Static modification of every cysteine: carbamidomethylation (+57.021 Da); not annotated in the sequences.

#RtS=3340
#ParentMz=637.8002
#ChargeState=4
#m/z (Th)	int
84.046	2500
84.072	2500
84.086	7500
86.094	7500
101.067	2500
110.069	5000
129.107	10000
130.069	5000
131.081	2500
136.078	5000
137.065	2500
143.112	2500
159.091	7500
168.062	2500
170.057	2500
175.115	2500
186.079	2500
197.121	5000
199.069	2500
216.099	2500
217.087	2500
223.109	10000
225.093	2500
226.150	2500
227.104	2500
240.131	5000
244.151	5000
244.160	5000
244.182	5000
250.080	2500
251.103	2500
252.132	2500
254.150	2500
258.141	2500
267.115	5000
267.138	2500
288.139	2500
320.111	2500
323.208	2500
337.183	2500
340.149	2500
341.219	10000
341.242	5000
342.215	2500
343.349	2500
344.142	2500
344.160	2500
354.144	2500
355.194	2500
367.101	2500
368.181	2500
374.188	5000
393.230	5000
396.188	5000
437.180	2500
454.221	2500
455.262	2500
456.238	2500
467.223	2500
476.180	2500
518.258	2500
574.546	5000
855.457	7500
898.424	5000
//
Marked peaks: none
Possible sequences: unknown

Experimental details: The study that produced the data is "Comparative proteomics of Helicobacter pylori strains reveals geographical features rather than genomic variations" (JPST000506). The sample: organism: Helicobacter pylori. Cleavage enzyme: trypsin.